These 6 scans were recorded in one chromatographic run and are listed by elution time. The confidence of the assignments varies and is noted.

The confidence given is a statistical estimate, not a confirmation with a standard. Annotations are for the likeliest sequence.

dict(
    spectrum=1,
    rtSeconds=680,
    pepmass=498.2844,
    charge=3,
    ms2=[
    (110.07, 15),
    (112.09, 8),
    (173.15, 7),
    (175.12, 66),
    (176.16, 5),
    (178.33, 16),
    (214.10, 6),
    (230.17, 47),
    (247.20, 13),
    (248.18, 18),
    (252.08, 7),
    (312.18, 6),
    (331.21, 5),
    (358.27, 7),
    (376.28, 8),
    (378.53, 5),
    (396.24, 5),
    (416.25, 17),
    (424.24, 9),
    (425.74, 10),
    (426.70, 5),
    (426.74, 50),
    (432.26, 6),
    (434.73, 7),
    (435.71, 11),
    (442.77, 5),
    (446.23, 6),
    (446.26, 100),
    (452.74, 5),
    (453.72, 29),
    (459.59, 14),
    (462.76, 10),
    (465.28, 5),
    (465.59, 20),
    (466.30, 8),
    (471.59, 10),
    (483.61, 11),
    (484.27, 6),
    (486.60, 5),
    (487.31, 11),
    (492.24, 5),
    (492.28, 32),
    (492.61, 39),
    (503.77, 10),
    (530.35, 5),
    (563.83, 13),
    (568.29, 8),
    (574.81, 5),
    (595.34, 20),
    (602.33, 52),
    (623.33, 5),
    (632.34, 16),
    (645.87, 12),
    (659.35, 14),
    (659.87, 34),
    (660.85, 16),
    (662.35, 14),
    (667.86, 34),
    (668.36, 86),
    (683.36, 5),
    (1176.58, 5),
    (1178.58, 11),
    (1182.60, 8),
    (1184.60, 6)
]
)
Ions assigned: Imm-R-NH3 (112.09); y1+ (175.12); intact tag (230.17); y3++ (331.21); y5++ (446.26); b2+ (487.31); precursor-H2O+++ (492.28); precursor-NH3+++ (492.61); y6++ (503.77); y7++ (568.29); b6++ (595.34); b3+ (602.33); b7++ (659.87)
Match: K(+229.16)EDTEK(+229.16)ER
Confidence in the match: favoured, 80%
Competing matches: (+229.16)-KEDTEK(+229.16)ER [outside chance, 5%]
Measured neutral mass: 1491.831 Da

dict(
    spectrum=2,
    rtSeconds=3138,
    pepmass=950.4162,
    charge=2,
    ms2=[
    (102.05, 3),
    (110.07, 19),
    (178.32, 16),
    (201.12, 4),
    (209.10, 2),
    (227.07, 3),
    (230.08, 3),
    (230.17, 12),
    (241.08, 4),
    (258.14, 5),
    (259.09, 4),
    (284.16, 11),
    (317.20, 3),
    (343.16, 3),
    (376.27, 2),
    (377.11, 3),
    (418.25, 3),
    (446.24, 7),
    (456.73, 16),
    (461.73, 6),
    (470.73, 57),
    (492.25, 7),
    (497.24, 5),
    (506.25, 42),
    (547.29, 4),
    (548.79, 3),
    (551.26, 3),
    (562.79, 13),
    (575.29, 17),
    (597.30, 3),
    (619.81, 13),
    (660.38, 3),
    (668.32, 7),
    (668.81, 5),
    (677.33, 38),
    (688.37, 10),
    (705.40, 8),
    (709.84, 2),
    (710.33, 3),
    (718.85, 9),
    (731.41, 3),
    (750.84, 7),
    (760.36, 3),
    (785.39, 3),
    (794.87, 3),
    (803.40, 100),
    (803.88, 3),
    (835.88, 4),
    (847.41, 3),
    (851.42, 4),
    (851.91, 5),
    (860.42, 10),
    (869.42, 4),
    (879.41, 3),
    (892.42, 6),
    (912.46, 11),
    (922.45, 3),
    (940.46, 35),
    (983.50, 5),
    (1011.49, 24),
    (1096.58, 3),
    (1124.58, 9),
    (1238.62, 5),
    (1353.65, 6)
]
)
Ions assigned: Imm-E (102.05); Imm-H (110.07); y2-H3PO4+ (201.12); internal-HA (209.10); internal-ND (230.08); intact tag (230.17); internal-EE-H2O (241.08); internal-EE (259.09); b1+ (317.20); internal-LND (343.16); internal-NDM(+15.99) (377.11); a2+ (418.25); b2+ (446.24); b7-H2O++ (497.24); b7++ (506.25); a3+ (547.29); b8++ (562.79); b3+ (575.29); b9++ (619.81); a4+ (660.38); b10-H2O++ (668.32); b10-NH3++ (668.81); b10++ (677.33); b4+ (688.37); b11++ (750.84); b5-H2O+ (785.39); b5+ (803.40); b13-H3PO4++ (835.88); a6+ (912.46); b6-H2O+ (922.45); b6+ (940.46); a7+ (983.50); b7+ (1011.49); a8+ (1096.58); b8+ (1124.58); b9+ (1238.62); b10+ (1353.65)
Match: (+229.16)-SEELDHALNDM(+15.99)TS(+79.97)I
Confidence in the match: favoured, 75%
Competing matches: (+229.16)-SEELDHALNDM(+15.99)T(+79.97)SI [outside chance, 25%]
Measured neutral mass: 1898.818 Da

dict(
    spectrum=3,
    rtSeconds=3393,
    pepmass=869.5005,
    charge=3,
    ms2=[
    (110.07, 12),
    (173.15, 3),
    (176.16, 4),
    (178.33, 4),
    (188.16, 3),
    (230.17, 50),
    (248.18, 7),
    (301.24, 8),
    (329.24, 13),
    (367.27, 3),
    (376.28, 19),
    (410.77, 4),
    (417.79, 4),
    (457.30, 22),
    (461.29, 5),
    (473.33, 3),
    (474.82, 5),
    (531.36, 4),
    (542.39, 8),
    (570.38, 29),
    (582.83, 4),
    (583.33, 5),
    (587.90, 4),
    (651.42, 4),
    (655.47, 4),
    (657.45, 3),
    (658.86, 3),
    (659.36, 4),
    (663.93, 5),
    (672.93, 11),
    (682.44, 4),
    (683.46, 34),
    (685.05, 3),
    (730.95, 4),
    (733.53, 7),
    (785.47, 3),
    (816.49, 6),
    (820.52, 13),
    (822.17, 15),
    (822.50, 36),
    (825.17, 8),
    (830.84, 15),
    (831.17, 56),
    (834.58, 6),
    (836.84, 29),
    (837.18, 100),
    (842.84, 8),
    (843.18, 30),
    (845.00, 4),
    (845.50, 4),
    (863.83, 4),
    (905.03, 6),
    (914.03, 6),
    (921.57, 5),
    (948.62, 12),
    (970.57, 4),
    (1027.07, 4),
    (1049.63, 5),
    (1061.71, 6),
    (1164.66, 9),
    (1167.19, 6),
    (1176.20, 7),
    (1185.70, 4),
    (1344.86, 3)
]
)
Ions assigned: Imm-H (110.07); intact tag (230.17); a1+ (301.24); b1+ (329.24); y2++ (367.27); y1+ (376.28); b5++ (410.77); y3++ (417.79); b2+ (457.30); b6++ (461.29); y4++ (474.82); y5++ (531.36); a3+ (542.39); b3+ (570.38); b8++ (582.83); b8++ isotope (583.33); y6++ (587.90); a4+ (655.47); y8-H3PO4++ (672.93); b4+ (683.46); y2+ (733.53); b5+ (820.52); y3+ (834.58); precursor-H3PO4+++ (836.84); y11-H3PO4++ (845.00); y11-H3PO4++ isotope (845.50); precursor-NH3+++ (863.83); b6+ (921.57); y4+ (948.62); b7+ (1049.63); y5+ (1061.71); b8+ (1164.66); y8-H3PO4+ (1344.86)
Match: (+229.16)-VQLLHTQN(+0.98)T(+79.97)SLINTK(+229.16)K(+229.16)
Confidence in the match: probable, 90%
Molecular formula: C104[13C]12H200N26[15N]3O35P; Explained intensity: 49%; Measured neutral mass: 2605.480 Da

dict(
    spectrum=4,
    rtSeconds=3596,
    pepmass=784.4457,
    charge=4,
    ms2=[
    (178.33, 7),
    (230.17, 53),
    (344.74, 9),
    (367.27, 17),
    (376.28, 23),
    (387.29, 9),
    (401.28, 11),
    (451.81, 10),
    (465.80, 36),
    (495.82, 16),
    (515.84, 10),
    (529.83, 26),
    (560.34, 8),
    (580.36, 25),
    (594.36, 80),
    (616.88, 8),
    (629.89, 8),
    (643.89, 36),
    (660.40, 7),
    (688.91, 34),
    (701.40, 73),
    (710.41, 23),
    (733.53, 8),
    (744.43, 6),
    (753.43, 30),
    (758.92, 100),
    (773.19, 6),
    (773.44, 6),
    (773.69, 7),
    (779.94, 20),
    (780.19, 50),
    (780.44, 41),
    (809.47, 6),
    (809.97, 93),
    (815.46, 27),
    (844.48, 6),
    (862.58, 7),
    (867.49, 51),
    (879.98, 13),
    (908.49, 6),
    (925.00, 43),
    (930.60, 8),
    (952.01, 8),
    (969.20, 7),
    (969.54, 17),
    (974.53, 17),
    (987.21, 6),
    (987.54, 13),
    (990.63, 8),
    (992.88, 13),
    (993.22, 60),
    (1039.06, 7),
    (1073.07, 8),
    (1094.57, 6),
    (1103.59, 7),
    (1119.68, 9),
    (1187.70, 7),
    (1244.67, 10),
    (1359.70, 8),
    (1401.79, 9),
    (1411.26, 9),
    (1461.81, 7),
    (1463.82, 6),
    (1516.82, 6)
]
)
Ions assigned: intact tag (230.17); b2++ (344.74); y2++ (367.27); y1+ (376.28); b3++ (401.28); b4++ (465.80); y4++ (495.82); b5++ (529.83); y5++ (560.34); b6++ (594.36); y6++ (616.88); b7++ (643.89); y7++ (660.40); y8++ (688.91); b8++ (701.40); y2+ (733.53); y9-H2O++ (744.43); y9++ (753.43); b9++ (758.92); precursor-H2O++++ (779.94); precursor-NH3++++ (780.19); precursor-NH3++++ isotope (780.44); y10++ (809.97); b10++ (815.46); y3+ (862.58); y11++ (867.49); b11++ (879.98); b12++ (908.49); y12++ (925.00); b4+ (930.60); b13++ (952.01); y13++ (974.53); y4+ (990.63); y14++ (1039.06); b15++ (1073.07); y15-NH3++ (1094.57); y5+ (1119.68); b6+ (1187.70); b8+ (1401.79); b9+ (1516.82)
Match: (+229.16)-TK(+229.16)LEQQ(+0.98)VDDLEGSLEQEK(+229.16)K(+229.16)
Confidence in the match: secure, 98%
Molecular formula: C125[13C]16H236N28[15N]4O46; Explained intensity: 78%; Measured neutral mass: 3133.754 Da

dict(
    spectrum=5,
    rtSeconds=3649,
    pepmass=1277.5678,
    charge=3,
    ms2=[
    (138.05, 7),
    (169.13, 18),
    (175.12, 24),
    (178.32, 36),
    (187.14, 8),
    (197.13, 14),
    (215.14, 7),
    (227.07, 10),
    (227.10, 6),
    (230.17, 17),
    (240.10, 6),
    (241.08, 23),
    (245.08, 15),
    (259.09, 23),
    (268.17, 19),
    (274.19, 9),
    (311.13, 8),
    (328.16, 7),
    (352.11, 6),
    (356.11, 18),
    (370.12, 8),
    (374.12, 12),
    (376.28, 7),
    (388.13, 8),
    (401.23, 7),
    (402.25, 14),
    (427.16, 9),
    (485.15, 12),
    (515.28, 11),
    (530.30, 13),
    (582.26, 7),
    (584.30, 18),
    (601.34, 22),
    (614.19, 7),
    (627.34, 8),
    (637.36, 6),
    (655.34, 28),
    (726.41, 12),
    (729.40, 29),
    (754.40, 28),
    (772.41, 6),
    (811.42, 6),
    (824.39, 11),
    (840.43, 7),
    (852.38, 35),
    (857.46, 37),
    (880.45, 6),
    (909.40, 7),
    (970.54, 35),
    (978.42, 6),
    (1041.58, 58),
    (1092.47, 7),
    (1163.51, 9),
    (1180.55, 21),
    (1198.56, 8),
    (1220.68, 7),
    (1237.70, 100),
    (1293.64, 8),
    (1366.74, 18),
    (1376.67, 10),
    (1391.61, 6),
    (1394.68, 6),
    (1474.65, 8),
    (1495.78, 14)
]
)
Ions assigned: internal-PV-CO (169.13); y1+ (175.12); internal-LT-CO (187.14); internal-PV (197.13); internal-LT (215.14); internal-ED-H2O (227.07); internal-EP (227.10); intact tag (230.17); internal-EE-H2O (241.08); internal-ED (245.08); internal-EE (259.09); internal-PVA (268.17); y2+ (274.19); internal-QQA (328.16); internal-EED-H2O (356.11); internal-EEE-H2O (370.12); internal-EED (374.12); internal-EEE (388.13); b2+ (401.23); y3+ (402.25); b3+ (515.28); y4+ (530.30); b4-H3PO4+ (584.30); y5+ (601.34); internal-PVALQQ (637.36); b5-H3PO4+ (655.34); y6+ (729.40); b6-H3PO4+ (754.40); b7-H3PO4+ (811.42); a6+ (824.39); y7-NH3+ (840.43); b6+ (852.38); y7+ (857.46); b7+ (909.40); y8+ (970.54); b8-H3PO4+ (978.42); y9+ (1041.58); b9-H3PO4+ (1092.47); b10-H3PO4+ (1163.51); y11-NH3+ (1220.68); y11+ (1237.70); y12+ (1366.74); b12-H3PO4+ (1391.61); y13+ (1495.78)
Match: (+229.16)-GNNS(+79.97)AVGS(+79.97)NADLTIEEDEEEEPVALQQAQQVR with an M+1 precursor
Confidence in the match: probable, 95%
Molecular formula: C148[13C]4H248N43[15N]O67P2; Explained intensity: 80%; Measured neutral mass: 3829.682 Da (M+1 peak)

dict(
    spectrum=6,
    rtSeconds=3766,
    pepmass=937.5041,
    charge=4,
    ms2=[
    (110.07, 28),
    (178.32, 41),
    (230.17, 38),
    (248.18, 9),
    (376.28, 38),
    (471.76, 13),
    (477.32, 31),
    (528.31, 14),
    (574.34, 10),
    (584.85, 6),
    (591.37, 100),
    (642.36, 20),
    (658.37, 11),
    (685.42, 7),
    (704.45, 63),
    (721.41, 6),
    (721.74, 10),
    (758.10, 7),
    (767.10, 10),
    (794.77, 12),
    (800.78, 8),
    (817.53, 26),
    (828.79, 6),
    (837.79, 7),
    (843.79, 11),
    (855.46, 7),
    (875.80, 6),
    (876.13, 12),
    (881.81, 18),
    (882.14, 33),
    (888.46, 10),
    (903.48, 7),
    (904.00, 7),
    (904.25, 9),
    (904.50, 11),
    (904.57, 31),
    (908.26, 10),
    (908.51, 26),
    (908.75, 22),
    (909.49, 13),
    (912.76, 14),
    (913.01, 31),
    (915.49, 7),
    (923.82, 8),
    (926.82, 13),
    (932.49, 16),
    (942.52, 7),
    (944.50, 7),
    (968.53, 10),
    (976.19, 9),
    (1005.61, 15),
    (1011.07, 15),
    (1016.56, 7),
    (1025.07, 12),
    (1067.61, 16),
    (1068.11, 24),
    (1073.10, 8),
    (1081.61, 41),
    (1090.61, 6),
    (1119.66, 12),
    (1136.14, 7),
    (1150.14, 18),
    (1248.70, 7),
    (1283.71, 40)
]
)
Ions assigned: Imm-H (110.07); intact tag (230.17); y1+ (376.28); b6++ (471.76); y2+ (477.32); b7++ (528.31); y3-NH3+ (574.34); b8++ (584.85); y3+ (591.37); b9++ (642.36); b4+ (685.42); y4+ (704.45); y5+ (817.53); b14-H3PO4++ (904.50); y6+ (904.57); b6+ (942.52); b15-H3PO4++ (968.53); y7+ (1005.61); b16-H3PO4++ (1025.07); b17-H3PO4++ (1081.61); y8+ (1119.66); b18-H3PO4++ (1150.14); b9+ (1283.71)
Match: (+229.16)-RVAEQELLDAS(+79.97)ERVQLLHTQNTSLINTK(+229.16) with an M+2 precursor
Confidence in the match: secure, 99%
Molecular formula: C152[13C]8H273N44[15N]2O54P; Explained intensity: 53%; Measured neutral mass: 3745.987 Da (M+2 peak)

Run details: This sample is of Mus musculus origin. The sample: strain: C57BL/6J; material: quadriceps muscle; extract: TiO2 phosphopeptide enrichment (acetyl-lysine flow-through); sex: female; mixed groups: young, aged, aged + Corylin, pooled reference. Peptides were produced with trypsin as the protease. Data acquired on Orbitrap Fusion Lumos.